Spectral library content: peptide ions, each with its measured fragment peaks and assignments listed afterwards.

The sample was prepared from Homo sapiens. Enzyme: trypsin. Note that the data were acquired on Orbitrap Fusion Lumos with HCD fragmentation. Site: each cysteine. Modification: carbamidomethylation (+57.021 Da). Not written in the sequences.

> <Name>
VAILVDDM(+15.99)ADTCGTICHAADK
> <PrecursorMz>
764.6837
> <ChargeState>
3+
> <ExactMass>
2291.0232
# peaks
{110.071, 604} (Imm-H)
{120.080, 331}
{129.102, 999} (y1-H2O)
{130.065, 193}
{130.086, 307} (y1-NH3)
{136.075, 296}
{141.102, 116}
{143.117, 233} (a2)
{147.113, 393} (y1)
{159.091, 771}
{171.113, 380} (b2)
{171.148, 158}
{175.118, 337}
{178.335, 132}
{183.112, 118}
{183.148, 199}
{185.129, 117}
{185.165, 153}
{187.143, 157}
{199.108, 143}
{199.180, 450}
{201.124, 142}
{202.082, 166}
{210.024, 155}
{211.144, 113}
{212.102, 140}
{216.100, 171}
{223.155, 198}
{225.099, 186}
{227.104, 143}
{227.175, 350}
{239.174, 127}
{251.150, 242}
{253.093, 401}
{258.144, 157}
{284.197, 293} (b3)
{366.177, 141}
{404.210, 154} (y4)
{487.262, 389}
{541.272, 140} (y5)
{652.320, 127}
{675.352, 123}
{701.301, 283} (y6)
{726.352, 145}
{732.437, 213}
{755.895, 146}
{926.440, 128}
{954.461, 240}
{972.454, 275} (y9)
{1003.524, 116}
{1025.951, 145}
{1028.482, 129}
{1100.552, 215}
{1101.551, 227}
{1132.486, 220} (y10)
{1141.529, 152}
{1143.531, 144}
{1159.533, 116}
{1233.530, 232} (y11)
{1254.581, 126}
{1303.651, 116}
{1338.637, 148}
{1348.563, 159} (y12)
{1419.619, 132}
Probability correct: 99%